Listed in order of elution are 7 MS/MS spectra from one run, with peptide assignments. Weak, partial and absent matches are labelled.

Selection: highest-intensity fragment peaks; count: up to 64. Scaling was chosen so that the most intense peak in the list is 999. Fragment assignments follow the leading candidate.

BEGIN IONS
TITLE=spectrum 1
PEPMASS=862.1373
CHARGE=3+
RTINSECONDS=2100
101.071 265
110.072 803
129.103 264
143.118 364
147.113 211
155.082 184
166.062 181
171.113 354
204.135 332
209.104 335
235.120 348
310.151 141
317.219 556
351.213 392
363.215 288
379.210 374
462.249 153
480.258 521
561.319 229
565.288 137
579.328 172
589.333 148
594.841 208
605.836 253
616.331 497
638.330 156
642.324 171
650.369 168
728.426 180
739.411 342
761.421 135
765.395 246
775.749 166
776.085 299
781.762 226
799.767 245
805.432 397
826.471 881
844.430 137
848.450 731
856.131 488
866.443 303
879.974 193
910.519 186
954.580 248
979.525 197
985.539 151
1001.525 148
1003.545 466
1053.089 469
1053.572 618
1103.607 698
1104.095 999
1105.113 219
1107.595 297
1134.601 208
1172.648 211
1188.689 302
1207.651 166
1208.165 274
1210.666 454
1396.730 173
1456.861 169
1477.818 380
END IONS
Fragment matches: -
Proposed peptides: unidentified

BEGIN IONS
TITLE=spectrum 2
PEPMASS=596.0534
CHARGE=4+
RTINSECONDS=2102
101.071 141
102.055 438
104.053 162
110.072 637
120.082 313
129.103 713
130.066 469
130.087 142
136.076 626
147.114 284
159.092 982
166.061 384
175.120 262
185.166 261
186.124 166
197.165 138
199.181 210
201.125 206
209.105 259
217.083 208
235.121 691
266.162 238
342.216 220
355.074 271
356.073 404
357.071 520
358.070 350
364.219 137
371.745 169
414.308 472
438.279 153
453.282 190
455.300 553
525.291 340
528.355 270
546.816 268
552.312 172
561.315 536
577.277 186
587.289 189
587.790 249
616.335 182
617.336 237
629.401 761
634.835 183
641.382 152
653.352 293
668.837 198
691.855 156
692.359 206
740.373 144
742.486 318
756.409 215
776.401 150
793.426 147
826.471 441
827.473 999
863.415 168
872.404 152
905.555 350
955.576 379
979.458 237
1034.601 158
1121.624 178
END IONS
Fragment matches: imm W 159.092, y5 629.401, y1-H2O 129.103, imm Y 136.076, b4 455.300, y9++ 561.315, y3 414.308, imm E 102.055, y7 905.555, y6 742.486, y1 147.114, y4 528.355, b3 342.216, b6 756.409, y11++ 13C 692.359, y7++ 453.282, y10++ 634.835, y9 1121.624, y9-H2O++ 552.312, y6++ 371.745, imm M 104.053, y8 1034.601, y11++ 691.855, b4-NH3 438.279, b5 641.382, y12-NH3++ 740.373, y1-NH3 130.087
Proposed peptides:
1. KNVLWDENNM[Oxidation]SEYLTNPK[Trimethyl]K [0.85]
2. something else [0.15]
Precursor error: +4.7 ppm

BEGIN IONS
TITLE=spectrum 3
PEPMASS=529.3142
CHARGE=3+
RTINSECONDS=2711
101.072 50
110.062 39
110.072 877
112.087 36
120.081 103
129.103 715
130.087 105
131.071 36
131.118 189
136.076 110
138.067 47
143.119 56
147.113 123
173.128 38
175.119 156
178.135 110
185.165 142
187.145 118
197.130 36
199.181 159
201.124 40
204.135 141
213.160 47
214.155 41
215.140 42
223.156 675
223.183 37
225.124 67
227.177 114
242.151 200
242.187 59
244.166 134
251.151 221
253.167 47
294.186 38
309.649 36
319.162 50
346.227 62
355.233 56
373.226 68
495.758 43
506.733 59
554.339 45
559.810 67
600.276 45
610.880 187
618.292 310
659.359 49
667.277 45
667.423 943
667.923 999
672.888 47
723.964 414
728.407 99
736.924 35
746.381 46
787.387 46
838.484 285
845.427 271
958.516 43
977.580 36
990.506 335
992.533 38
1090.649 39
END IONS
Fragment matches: y1-H2O 129.103, y8 990.506, y5 618.292, b2 242.151, y2 204.135, y1 147.113, y1-NH3 130.087, imm F 120.081, y12-NH3++ 728.407, y9++ 559.810, b2-NH3 225.124, b3 355.233, y3 319.162, imm Q 101.072, y11++ 672.888, y6 746.381, y5-H2O 600.276, y8++ 495.758, a2 214.155, y5++ 309.649, y12++ 736.924
Proposed peptides:
1. LQLLKPFKPW[Oxidation]DGK [0.40]
2. something else [0.60]

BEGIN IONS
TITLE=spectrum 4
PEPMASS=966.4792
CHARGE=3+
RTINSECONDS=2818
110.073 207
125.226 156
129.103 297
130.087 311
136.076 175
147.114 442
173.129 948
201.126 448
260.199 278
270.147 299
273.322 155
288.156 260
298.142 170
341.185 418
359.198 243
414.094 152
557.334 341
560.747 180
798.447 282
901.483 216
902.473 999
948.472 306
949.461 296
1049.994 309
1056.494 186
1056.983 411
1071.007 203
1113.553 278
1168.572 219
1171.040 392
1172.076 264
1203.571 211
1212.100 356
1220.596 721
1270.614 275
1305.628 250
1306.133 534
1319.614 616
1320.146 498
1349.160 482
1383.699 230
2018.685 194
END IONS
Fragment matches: a2 173.129, y21++ 1220.596, b24++ 1319.614, y23++ 13C 1306.133, y24++ 1349.160, b2 201.126, y1 147.114, b4-H2O 341.185, b21++ 1171.040, y21-NH3++ 1212.100, y5 557.334, y1-NH3 130.087, b3-H2O 270.147, y1-H2O 129.103, y2 260.199, b3 288.156, y23++ 1305.628, b4 359.198, y20-NH3++ 1168.572, imm H 110.073, b19++ 1071.007, y18++ 1056.494, imm Y 136.076, internal-AEP 298.142
Proposed peptides:
1. SLSAVSQLYQPENHLGLHQAEPAEIK + a calcium ion in place of two protons (+37.947 Da) (site open) [0.40]
2. something else [0.60]

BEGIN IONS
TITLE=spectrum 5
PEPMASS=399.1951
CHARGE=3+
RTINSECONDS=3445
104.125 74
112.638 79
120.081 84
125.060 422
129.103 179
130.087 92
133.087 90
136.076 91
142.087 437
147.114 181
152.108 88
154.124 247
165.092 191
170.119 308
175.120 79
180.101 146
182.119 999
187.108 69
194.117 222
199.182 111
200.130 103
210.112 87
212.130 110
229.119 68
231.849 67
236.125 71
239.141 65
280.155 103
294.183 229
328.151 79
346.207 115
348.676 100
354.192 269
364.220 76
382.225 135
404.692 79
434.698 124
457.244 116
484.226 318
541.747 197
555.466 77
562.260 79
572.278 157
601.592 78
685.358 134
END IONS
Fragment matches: y9++ 484.226, y10++ 541.747, y8++ 434.698, y6++ 348.676, y1 175.120, b2 229.119
Proposed peptides:
1. LDVGDLEAGLR + a calcium ion in place of two protons (+37.947 Da) (site open) [0.40]
2. something else [0.60]

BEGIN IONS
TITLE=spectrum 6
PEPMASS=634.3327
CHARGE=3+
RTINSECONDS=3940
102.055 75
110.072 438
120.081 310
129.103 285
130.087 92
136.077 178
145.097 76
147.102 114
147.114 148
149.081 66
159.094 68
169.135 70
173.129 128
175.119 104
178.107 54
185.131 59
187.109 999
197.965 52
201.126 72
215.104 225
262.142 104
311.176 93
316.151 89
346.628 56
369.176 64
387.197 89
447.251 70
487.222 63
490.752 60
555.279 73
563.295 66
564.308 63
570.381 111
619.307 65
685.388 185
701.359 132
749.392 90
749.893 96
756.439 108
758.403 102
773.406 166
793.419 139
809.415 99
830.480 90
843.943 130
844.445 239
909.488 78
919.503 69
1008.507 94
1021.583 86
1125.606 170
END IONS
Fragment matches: -
Proposed peptides: no peptide assigned

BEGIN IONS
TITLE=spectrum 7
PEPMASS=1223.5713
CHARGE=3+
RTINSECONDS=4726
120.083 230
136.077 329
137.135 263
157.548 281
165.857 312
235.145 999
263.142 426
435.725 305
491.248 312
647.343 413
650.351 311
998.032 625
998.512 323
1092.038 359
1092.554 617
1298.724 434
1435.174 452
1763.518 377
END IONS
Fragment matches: a2 235.145, y18++ 998.032, y12 1298.724, b2 263.142, y6 647.343, y20++ 1092.038, imm Y 136.077, b4 491.248, imm F 120.083
Proposed peptides:
1. YVLDFYGGPDDEN[Deamidated]GMPTFHVDVRPALDSLDNAK [0.40]
2. something else [0.60]

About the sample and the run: Sample species: Saccharomyces cerevisiae. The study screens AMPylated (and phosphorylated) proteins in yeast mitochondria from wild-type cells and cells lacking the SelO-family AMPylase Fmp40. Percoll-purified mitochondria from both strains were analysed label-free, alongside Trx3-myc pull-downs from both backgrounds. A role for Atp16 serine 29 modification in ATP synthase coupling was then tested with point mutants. The proteins had been digested by trypsin. For these spectra the fragmentation method was HCD.